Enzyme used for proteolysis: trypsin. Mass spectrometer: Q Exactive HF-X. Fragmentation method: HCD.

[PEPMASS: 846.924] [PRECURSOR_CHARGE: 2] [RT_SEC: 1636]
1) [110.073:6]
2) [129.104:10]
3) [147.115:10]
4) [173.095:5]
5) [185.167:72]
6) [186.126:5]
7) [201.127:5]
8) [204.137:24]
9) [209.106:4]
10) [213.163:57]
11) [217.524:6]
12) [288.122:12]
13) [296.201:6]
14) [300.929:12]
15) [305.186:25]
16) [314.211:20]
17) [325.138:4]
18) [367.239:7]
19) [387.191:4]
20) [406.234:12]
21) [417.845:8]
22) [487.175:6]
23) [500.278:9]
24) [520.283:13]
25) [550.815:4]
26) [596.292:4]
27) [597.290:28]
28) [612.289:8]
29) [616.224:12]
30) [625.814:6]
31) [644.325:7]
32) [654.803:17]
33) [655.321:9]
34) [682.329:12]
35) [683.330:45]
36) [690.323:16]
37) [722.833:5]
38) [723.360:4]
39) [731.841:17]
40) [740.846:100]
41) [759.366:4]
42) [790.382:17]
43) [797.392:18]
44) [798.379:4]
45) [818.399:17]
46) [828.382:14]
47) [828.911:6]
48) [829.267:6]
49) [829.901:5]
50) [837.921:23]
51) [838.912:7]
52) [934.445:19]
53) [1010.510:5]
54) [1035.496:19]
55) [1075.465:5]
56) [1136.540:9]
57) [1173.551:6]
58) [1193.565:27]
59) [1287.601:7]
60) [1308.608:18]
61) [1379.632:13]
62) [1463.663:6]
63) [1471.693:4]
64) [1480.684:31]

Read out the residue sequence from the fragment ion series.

The precursor m/z of 846.924 at charge 2+ translates to a neutral mass of 1691.833 Da.

y ions, from the C-terminus, starting at water plus a proton (19.018):
y1 147.115: +128.097 = K
y2 204.137: +57.022 = G
y3 305.186: +101.049 = T
y4 406.234: +101.048 = T
y5 520.283: +114.049 = N
y7 797.392: +277.109 = a mass that would fit N + Y
y8 934.445: +137.053 = H
y9 1035.496: +101.051 = T
y10 1136.540: +101.044 = T
y11 1193.565: +57.025 = G
y12 1308.608: +115.043 = D
y13 1379.632: +71.024 = A
y14 1480.684: +101.052 = T
From the end of the y ladder to the whole peptide (MH+): 212.16 = a mass that would fit L/I + V

b ladder (N-terminus first), start = proton (1.007):
b2 213.163: +212.156 = a mass that would fit L/I + V
b3 314.211: +101.048 = T
b 500.278: +186.067 = a mass that would fit W, or A + D, or E + G
b 1010.510: +510.232 = an unread stretch
b 1287.601: +277.091 = a mass that would fit N + Y

Given the precursor mass, the b ion at 1010.510 and the y ion at 797.392 break bonds that are 114.05 apart: N
Given the precursor mass, the b ion at 1010.510 and the y ion at 520.283 break bonds that are 163.05 apart: Y

These singly charged ions give only part of the sequence: [212.156 Da]TADGTTHNYNTTGK.

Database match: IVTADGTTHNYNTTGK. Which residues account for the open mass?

IV weighs 212.152, for the gap of 212.156.
The whole peptide comes to 1691.811 Da, against 1691.833 measured.

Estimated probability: 0.99
Annotated peaks: 740.846 -> y14^2, 185.167 -> a2, 213.163 -> b2, 1480.684 -> y14, 597.290 -> y11^2, 1193.565 -> y11, 305.186 -> y3, 204.137 -> y2, 837.921 -> precursor-18^2, 314.211 -> b3, 934.445 -> y8, 1035.496 -> y9, 1308.608 -> y12, 797.392 -> y7, 731.841 -> y14-18^2, 654.803 -> y12^2, 790.382 -> y15^2, 690.323 -> y13^2, 1379.632 -> y13, 520.283 -> y5, 288.122 -> int(TAD), 406.234 -> y4, 129.104 -> y1-18, 147.115 -> y1, 500.278 -> b5, 1136.540 -> y10, 367.239 -> b4-18, 1287.601 -> b12, 1463.663 -> y14-17, 1173.551 -> b11, 110.073 -> imm. H, 296.201 -> b3-18, 1010.510 -> b10, 201.127 -> int(VT), 186.126 -> y2-18, 173.095 -> int(TA), 387.191 -> int(VTAD), 1471.693 -> b14-18